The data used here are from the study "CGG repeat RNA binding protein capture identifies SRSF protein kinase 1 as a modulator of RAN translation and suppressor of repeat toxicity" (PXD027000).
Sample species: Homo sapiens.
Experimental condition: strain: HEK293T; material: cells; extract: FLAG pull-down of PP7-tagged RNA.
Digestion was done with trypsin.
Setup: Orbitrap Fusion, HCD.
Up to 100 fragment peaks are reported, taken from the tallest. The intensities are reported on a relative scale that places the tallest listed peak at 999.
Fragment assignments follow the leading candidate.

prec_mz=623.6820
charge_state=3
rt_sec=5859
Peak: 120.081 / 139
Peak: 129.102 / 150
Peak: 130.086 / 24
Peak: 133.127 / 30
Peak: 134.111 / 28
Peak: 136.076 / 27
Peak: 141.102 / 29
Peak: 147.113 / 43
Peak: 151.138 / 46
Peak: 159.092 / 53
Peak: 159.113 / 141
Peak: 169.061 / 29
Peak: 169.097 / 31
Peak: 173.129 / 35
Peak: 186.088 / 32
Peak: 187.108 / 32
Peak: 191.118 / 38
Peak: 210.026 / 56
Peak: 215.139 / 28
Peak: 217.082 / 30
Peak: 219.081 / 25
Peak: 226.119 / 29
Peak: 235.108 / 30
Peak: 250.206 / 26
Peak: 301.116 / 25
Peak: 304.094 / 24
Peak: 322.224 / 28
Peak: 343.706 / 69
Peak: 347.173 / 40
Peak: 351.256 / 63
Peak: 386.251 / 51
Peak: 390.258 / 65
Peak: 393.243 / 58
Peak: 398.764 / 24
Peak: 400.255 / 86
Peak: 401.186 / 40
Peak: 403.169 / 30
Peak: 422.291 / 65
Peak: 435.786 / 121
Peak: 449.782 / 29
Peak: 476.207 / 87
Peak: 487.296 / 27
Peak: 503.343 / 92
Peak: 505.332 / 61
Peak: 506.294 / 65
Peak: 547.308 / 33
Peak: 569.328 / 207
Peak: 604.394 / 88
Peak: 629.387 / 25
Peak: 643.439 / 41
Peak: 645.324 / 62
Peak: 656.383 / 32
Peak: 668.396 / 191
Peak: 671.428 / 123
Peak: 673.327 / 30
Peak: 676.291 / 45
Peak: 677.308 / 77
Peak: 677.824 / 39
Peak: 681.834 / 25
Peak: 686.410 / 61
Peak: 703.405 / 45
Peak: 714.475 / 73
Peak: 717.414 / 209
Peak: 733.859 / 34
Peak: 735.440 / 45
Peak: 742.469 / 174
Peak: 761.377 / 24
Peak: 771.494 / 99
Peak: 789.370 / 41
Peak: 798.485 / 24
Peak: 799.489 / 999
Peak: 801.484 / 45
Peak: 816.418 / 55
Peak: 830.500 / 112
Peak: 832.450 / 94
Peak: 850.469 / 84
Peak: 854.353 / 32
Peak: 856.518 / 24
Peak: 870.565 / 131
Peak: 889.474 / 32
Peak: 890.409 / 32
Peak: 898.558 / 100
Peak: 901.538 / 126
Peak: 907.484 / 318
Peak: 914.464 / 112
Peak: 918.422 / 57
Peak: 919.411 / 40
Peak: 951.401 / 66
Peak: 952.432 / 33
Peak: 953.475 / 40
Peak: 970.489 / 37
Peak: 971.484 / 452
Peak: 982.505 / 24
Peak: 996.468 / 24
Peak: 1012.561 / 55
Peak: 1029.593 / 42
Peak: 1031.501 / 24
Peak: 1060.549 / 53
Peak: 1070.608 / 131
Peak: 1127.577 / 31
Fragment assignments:
y1 151.138
y2 250.206
y3 351.256
y4 422.291
y5 569.328
y6 668.396
y8 914.464
y9 971.484
y11 1127.577
b3 390.258
b4 503.343
b6 671.428
b7 742.469
b8 799.489
b9 898.558
b9²⁺ 449.782
b11 1070.608
y1-H2O 133.127
y1-NH3 134.111
y5-CH4SO 505.332
y6-CH4SO 604.394
y7-CH4SO 735.440
y8-CH4SO 850.469
y9-CH4SO 907.484
y9-H2O 953.475
a6 643.439
a7 714.475
a8 771.494
a9 870.565
int PA-CO 141.102
int PA 169.097
int M[Oxidation]A 219.081
int VGDM 403.169
Suggested sequence: LNR[Label:13C(6)]LPAAGVGDMVM[Oxidation]ATVK[Label:2H(4)] (confidence 0.99)
Mods: a heavy SILAC label on R3, oxidation on M14 and a SILAC label on K18
Elemental formula: C73[13C]6H135[2H]4N23O24S2
Monoisotopic mass: 1868.0257 Da
Explained intensity: 54%
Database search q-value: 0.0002
Species: Homo sapiens
Measured neutral mass: 1868.024 Da